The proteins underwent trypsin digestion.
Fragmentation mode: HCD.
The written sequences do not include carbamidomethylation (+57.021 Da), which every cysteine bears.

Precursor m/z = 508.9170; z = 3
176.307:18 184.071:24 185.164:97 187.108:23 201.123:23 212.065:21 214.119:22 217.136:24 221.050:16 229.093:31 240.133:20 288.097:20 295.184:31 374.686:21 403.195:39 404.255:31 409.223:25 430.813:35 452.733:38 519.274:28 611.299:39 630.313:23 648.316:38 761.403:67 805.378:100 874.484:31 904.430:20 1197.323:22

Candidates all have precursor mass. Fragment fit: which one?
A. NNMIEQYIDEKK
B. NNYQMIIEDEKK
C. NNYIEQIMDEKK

Answer: B

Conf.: confident
Ion assignments:
212.065: b2-NH3
229.093: b2
404.255: y3
519.274: y4
630.313: y5-H2O
648.316: y5
761.403: y6
874.484: y7